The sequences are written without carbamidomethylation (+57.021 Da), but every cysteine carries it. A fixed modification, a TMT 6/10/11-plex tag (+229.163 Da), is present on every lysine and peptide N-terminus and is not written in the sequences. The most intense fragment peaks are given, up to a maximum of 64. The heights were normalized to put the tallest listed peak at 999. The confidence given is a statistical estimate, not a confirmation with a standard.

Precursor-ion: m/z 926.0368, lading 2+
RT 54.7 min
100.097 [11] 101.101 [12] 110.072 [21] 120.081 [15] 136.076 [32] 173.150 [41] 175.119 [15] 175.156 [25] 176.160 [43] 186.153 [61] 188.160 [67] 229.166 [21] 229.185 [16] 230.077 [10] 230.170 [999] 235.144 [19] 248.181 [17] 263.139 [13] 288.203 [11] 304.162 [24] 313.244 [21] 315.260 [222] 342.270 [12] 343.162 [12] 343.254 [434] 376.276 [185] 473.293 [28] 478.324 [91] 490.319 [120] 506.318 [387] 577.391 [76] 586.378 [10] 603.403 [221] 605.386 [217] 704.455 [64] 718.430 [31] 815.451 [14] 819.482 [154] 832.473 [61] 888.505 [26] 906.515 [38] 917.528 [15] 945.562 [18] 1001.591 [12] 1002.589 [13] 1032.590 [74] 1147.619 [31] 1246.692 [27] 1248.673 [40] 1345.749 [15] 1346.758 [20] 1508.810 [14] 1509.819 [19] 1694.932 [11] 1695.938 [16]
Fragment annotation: y1+ +K = 376.276, y2+ +N = 490.319, y3+ +L = 603.403, y4+ +D = 718.430, y5+ +N = 832.473, y6+ +I = 945.562, y7+ +S = 1032.590, y8+ +D = 1147.619, y9+ +V = 1246.692, y10+ +V = 1345.749, y11+ +Y = 1508.810, b1+ +L = 343.254, b2+ +Y = 506.318, b3+ +V = 605.386, b4+ +V = 704.455, b5+ +D = 819.482, b6+ +S = 906.515, b9+ +IND = 1248.673, y2-NH3+ = 473.293, y3-NH3+ = 586.378, y5-NH3+ = 815.451, b6-H2O+ = 888.505, b7-H2O+ = 1001.591, a1+ = 315.260, a2+ = 478.324, a3+ = 577.391, prec-NH3++ = 917.528, int(ND) = 230.077, int(YV-CO) = 235.144, int(YV) = 263.139, int(IND) = 343.162, imm Y = 136.076, tag ion = 230.170, b7-H2O+ M+1 = 1002.589, y10+ M+1 = 1346.758, y11+ M+1 = 1509.819
Plausible peptides:
1. LYVVDSINDLNK, probability 99%
Molecular formula: C78[13C]8H141N17[15N]2O25; Mass error: +1.9 ppm; Cleavages seen: 11 of 11; Taxon: Mus musculus; Observed mass: 1850.059 Da; Residues the ladder does not order: none

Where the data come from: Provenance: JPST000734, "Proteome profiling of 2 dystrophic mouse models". The analysed material came from Mus musculus. Experimental condition: strain: C57BL/6 background; material: tibialis anterior muscle; health: mixed: healthy and Duchenne muscular dystrophy models; time: 16 weeks of age; multiplexed genotypes: wild type, mdx, mdx52 (3 mice each); fraction: IEF fraction 31. The peptides come from proteins digested with trypsin. Instrument: Q Exactive; fragmentation: HCD.